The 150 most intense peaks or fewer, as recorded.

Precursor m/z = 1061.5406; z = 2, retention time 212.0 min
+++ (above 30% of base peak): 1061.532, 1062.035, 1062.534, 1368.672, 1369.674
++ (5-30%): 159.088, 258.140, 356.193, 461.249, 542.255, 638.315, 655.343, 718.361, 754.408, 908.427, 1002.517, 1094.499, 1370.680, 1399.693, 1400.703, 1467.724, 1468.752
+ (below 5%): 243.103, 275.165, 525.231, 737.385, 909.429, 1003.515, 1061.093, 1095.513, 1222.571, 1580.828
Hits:
  ADLNQLVPFKYDWAWQK | highly likely
Modified residues: none; Precursor error: -0.8 ppm; Bond coverage: 6 of 16; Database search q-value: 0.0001; Taxon: Pseudomonas putida; Residues whose order the peaks leave open: A1-Q5, P8-D12, W13-A14, Q16-K17
Interpreted peaks: y2 (275.165) | y3 (461.249) | y5 (718.361) | y10 (1368.672) | y11 (1467.724) | y12 (1580.828) | b5 (542.255) | b6 (655.343) | b7 (754.408) | y2-NH3 (258.140) | b5-NH3 (525.231) | b6-NH3 (638.315) | b7-NH3 (737.385) | precursor++ (1061.532) | internal-LNQ (356.193) | precursor++ iso1 (1062.035) | precursor++ iso2 (1062.534) | y10 iso1 (1369.674) | y10 iso2 (1370.680)

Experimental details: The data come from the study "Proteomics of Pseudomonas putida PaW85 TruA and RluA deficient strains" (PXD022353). Sample origin: Pseudomonas putida KT2440. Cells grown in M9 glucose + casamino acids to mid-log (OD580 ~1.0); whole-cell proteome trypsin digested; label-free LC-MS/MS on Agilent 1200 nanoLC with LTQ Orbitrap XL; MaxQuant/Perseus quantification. Conditions of this sample: strain: PaW85 (KT2440 isogenic); material: whole cells; genotype: rluA deletion; medium: M9 glucose + casamino acids; time: mid-log phase. Digestion protease: trypsin. MS/MS acquired on LTQ Orbitrap XL.